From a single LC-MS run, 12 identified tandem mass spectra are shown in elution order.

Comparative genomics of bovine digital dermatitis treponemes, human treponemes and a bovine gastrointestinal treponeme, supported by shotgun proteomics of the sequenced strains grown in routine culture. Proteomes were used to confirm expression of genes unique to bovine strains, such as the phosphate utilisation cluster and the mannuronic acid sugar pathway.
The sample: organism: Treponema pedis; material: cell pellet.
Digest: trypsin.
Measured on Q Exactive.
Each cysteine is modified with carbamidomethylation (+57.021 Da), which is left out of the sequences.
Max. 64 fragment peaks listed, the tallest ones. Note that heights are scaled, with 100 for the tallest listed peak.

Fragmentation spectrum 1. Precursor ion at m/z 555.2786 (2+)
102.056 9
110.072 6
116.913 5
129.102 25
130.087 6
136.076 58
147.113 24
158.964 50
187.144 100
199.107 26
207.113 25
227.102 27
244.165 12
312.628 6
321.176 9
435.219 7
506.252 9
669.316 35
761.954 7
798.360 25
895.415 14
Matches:
1. TIPEYANSSK (99%)
Fragment matches: 102.056 immonium E | 129.102 y1-H2O | 130.087 y1-NH3 | 136.076 immonium Y | 147.113 y1 | 187.144 a2 | 199.107 internal PE-CO | 227.102 internal PE | 321.176 y3 | 435.219 y4 | 506.252 y5 | 669.316 y6 | 798.360 y7 | 895.415 y8

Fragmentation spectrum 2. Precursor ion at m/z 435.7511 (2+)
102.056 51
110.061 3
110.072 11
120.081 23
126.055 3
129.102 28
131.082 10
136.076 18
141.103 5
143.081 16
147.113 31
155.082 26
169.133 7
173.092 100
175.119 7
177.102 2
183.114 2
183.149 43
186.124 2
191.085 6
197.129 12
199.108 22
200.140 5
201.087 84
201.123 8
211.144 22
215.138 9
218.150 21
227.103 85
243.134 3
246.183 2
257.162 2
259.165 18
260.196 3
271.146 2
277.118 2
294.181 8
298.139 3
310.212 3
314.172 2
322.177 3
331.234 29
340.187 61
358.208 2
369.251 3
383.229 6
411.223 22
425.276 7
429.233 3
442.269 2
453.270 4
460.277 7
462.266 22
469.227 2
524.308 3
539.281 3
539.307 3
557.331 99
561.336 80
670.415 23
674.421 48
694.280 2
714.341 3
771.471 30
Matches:
1. AELPEIAK (99%)
Fragment matches: 102.056 immonium E | 129.102 y1-H2O | 147.113 y1 | 173.092 a2 | 200.140 y2-H2O | 201.087 b2 | 201.123 y2-NH3 | 218.150 y2 | 314.172 b3 | 322.177 internal ELP-H2O | 331.234 y3 | 340.187 internal ELP | 383.229 a4 | 411.223 b4 | 442.269 y4-H2O | 453.270 internal LPEI | 460.277 y4 | 469.227 internal ELPE | 557.331 y5 | 670.415 y6
Likely also present: VPIVSTVR, 2+, precursor 435.77. Ions: 175.119 y1 | 197.129 b2 | 310.212 b3 | 462.266 y4 | 561.336 y5 | 674.421 y6 | 771.471 y7

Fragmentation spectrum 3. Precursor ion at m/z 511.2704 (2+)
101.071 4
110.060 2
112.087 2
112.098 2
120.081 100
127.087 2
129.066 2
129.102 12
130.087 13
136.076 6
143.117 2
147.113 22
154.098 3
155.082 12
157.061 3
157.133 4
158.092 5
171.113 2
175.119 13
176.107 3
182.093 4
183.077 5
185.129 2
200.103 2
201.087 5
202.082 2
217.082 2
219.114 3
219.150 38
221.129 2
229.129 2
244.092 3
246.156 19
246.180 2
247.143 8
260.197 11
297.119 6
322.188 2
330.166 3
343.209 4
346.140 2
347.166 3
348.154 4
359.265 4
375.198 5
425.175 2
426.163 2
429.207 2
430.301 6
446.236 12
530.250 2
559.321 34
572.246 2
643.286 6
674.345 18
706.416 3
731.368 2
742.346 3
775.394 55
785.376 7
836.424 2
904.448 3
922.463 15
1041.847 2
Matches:
1. VFTDLAEAR (99%)
Fragment matches: 112.087 immonium R-NH3 | 120.081 immonium F | 157.133 internal LA-CO | 158.092 y1-NH3 | 175.119 y1 | 183.077 internal AE-H2O | 185.129 internal LA | 201.087 internal AE | 217.082 internal TD | 219.150 a2 | 246.156 y2 | 247.143 b2 | 330.166 internal TDL | 375.198 y3 | 429.207 y4-NH3 | 446.236 y4 | 559.321 y5 | 674.345 y6 | 775.394 y7 | 904.448 y8-H2O | 922.463 y8

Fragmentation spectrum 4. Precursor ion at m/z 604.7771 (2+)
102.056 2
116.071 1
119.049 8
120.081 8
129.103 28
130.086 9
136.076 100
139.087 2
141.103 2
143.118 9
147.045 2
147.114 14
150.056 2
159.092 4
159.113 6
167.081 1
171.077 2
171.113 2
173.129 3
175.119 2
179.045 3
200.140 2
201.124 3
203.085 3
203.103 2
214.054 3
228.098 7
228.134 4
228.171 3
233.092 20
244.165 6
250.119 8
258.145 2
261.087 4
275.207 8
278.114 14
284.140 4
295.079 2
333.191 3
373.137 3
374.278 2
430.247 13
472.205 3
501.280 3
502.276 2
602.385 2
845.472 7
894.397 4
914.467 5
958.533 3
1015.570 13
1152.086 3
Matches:
1. M[Oxidation]M[Oxidation]GGGELAPWK (90%)
Fragment matches: 102.056 immonium E | 129.103 y1-H2O | 130.086 y1-NH3 | 147.114 y1 | 159.092 immonium W | 295.079 b2 | 333.191 y2 | 430.247 y3 | 501.280 y4 | 914.467 y9

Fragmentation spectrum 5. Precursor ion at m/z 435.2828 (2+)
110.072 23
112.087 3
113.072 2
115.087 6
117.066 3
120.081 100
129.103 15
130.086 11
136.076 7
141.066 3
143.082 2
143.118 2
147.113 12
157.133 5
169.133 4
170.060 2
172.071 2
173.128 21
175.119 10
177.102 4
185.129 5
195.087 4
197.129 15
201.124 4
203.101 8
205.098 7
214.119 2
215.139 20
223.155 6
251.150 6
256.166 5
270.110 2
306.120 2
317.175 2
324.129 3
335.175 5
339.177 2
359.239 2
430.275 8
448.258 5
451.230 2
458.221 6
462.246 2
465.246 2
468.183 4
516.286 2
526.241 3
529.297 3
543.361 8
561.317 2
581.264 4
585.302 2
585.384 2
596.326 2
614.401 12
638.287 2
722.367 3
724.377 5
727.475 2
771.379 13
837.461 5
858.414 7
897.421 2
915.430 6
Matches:
1. AALAIAAIR (90%)
Fragment matches: 112.087 immonium R-NH3 | 115.087 a2 | 143.082 b2 | 175.119 y1 | 256.166 b3 | 359.239 y3 | 430.275 y4 | 543.361 y5 | 614.401 y6 | 727.475 y7
Likely also present: ELFGSGEHLGMK, 3+, precursor 435.55. Ions: 147.113 y1 | 335.175 y3 | 448.258 y4 | 771.379 y7 | 858.414 y8 | 915.430 y9

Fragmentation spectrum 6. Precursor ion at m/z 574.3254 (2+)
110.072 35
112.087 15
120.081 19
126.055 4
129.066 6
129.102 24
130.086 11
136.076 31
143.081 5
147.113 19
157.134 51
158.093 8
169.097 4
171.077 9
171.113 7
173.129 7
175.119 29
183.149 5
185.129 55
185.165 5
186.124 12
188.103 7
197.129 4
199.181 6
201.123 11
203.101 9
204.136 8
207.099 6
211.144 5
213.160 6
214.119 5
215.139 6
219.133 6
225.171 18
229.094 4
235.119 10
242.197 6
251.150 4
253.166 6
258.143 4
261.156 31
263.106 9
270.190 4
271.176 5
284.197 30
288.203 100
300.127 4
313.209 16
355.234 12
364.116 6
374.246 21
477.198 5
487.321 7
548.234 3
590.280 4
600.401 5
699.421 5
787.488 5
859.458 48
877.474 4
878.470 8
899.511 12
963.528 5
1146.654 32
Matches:
1. LASEM[Oxidation]LILGGK (99%)
Fragment matches: 129.102 y1-H2O | 130.086 y1-NH3 | 147.113 y1 | 157.134 a2 | 185.129 b2 | 186.124 y2-H2O | 204.136 y2 | 261.156 y3 | 284.197 internal ILG | 364.116 internal SEM[Oxidation] | 374.246 y4 | 487.321 y5 | 548.234 b5 | 600.401 y6 | 859.458 y8-NH3 | 963.528 y9

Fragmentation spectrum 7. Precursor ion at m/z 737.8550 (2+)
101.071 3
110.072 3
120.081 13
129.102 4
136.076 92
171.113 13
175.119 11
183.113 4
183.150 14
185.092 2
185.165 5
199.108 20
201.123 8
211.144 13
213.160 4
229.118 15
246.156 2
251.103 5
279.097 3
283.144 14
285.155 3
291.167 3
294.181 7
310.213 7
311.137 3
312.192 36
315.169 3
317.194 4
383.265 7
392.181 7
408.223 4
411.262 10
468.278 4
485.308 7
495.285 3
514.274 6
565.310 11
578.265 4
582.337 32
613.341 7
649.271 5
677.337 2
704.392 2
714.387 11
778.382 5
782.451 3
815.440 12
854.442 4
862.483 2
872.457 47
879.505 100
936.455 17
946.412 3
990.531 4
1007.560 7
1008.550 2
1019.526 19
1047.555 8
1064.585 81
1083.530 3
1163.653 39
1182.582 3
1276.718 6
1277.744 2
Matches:
1. LDYFGTTVNM[Oxidation]AAR (99%)
Fragment matches: 120.081 immonium F | 136.076 immonium Y | 175.119 y1 | 201.123 a2 | 229.118 b2 | 246.156 y2 | 317.194 y3 | 392.181 b3 | 514.274 y5-CH4SO | 578.265 y5 | 613.341 y6-CH4SO | 677.337 y6 | 714.387 y7-CH4SO | 778.382 y7 | 815.440 y8-CH4SO | 872.457 y9-CH4SO | 936.455 y9 | 1019.526 y10-CH4SO | 1083.530 y10 | 1182.582 y11-CH4SO
Likely also present: TPIVGQPSIPGGPVR, 2+, precursor 737.92. Ions: 199.108 b2 | 312.192 b3 | 411.262 b4 | 468.278 b5 | 582.337 y6 | 782.451 y8 | 879.505 y9 | 1007.560 y10 | 1064.585 y11 | 1163.653 y12

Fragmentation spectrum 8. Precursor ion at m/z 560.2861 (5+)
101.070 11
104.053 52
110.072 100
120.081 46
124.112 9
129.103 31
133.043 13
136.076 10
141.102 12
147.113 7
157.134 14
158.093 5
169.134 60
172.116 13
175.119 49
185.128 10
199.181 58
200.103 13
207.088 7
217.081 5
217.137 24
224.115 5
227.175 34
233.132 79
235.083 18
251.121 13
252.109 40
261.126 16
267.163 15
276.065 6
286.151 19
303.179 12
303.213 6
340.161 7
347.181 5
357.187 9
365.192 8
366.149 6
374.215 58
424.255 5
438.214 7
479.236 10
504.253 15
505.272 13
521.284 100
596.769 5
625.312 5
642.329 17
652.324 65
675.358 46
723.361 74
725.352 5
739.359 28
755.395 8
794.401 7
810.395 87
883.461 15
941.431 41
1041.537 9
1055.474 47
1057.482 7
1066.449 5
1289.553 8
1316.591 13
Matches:
1. LILADGGKPENM[Oxidation]IICDSAGALHSDRK (90%)
Fragment matches: 104.053 immonium M | 110.072 immonium H | 129.103 y1-H2O | 133.043 immonium C(cam) | 147.113 y1 | 199.181 a2 | 200.103 internal AGA | 227.175 b2 | 303.213 y2 | 424.255 b9-H2O^2 | 505.272 y4 | 625.312 y5-NH3 | 642.329 y5 | 883.461 y8 | 1041.537 y10 | 1316.591 y12
Likely also present: M[Oxidation]IINHNMSAMFAQR, 3+, precursor 560.60. Ions: 175.119 y1 | 261.126 b2 | 303.179 y2 | 374.215 y3 | 521.284 y4 | 652.324 y5 | 723.361 y6 | 739.359 b6 | 810.395 y7 | 941.431 y8 | 1055.474 y9

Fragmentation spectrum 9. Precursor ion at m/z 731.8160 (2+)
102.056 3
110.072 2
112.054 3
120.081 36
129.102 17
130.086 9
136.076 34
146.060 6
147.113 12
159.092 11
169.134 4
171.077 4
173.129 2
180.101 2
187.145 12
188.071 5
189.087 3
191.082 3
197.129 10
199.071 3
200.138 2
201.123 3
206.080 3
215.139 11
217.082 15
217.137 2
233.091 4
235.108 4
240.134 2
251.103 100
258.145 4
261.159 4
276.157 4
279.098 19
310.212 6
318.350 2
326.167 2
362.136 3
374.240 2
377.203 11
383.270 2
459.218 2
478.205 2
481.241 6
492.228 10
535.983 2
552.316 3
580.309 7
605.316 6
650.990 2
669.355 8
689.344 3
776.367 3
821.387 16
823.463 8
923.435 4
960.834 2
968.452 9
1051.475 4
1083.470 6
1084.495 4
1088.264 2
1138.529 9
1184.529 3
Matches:
1. DYTDFSELDTEK (99%)
Fragment matches: 102.056 immonium E | 120.081 immonium F | 129.102 y1-H2O | 130.086 y1-NH3 | 136.076 immonium Y | 147.113 y1 | 189.087 internal TD-CO | 199.071 internal TD-H2O | 217.082 internal TD | 235.108 internal FS | 251.103 a2 | 258.145 y2-H2O | 276.157 y2 | 279.098 b2 | 362.136 b3-H2O | 377.203 y3 | 492.228 y4 | 605.316 y5 | 821.387 y7 | 968.452 y8 | 1083.470 y9 | 1184.529 y10

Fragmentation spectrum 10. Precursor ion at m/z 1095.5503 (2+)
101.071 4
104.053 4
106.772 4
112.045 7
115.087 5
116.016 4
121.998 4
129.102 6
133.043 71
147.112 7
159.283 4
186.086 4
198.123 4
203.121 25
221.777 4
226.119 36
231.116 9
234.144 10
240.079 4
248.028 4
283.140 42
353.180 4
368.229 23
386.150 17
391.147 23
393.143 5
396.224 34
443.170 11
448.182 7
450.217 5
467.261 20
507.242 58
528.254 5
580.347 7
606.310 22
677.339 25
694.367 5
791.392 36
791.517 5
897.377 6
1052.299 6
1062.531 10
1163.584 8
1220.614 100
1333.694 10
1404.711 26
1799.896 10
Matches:
1. MVCPQGIAIGTSAINAVGSESK (99%)
Fragment matches: 101.071 immonium Q | 104.053 immonium M | 129.102 y1-H2O | 133.043 immonium C(cam) | 147.112 y1 | 186.086 internal QG | 198.123 internal PQ-CO | 203.121 a2 | 226.119 internal PQ | 231.116 b2 | 234.144 y2 | 283.140 internal PQG | 386.150 internal CPQ | 391.147 b3 | 396.224 internal PQGI | 443.170 internal CPQG | 450.217 y4 | 467.261 internal PQGIA | 507.242 y5 | 580.347 internal PQGIAI | 606.310 y6 | 677.339 y7 | 694.367 y15-NH3^2 | 791.392 y8 | 1062.531 y11 | 1163.584 y12 | 1220.614 y13 | 1333.694 y14 | 1404.711 y15

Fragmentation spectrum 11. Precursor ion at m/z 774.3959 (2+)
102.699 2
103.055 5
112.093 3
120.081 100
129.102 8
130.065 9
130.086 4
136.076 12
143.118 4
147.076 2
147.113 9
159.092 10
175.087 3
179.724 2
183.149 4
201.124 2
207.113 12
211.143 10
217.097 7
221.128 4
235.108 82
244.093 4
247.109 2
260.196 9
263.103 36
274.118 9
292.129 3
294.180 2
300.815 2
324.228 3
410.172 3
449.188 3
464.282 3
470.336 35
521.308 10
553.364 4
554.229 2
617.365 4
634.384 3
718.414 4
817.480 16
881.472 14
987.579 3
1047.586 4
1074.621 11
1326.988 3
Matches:
1. DFFSGIYTM[Oxidation]PLIK (99%)
Fragment matches: 120.081 immonium F | 129.102 y1-H2O | 130.086 y1-NH3 | 136.076 immonium Y | 147.113 y1 | 183.149 internal PL-CO | 211.143 internal PL | 235.108 a2 | 260.196 y2 | 263.103 b2 | 274.118 internal FSG-H2O | 292.129 internal FSG | 324.228 internal PLI | 410.172 b3 | 470.336 y4 | 554.229 b5 | 617.365 y5 | 718.414 y6 | 817.480 y7-CH4SO | 881.472 y7 | 987.579 y9-CH4SO | 1074.621 y10-CH4SO

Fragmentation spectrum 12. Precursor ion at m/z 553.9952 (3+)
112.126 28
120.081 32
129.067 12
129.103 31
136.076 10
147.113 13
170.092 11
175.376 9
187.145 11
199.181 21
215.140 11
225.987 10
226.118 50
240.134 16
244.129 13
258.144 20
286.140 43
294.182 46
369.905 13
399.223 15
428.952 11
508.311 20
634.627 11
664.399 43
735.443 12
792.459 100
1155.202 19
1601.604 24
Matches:
1. GSVIIDGLLGAGVTLFK (90%)
Fragment matches: 120.081 immonium F | 129.067 internal GA | 129.103 y1-H2O | 147.113 y1 | 187.145 internal TL-CO | 215.140 internal TL | 226.118 b3-H2O | 240.134 internal GVT-H2O | 244.129 b3 | 258.144 internal GVT | 286.140 internal IDG | 294.182 y2 | 399.223 internal IIDG | 508.311 y4 | 664.399 y6 | 735.443 y7 | 792.459 y8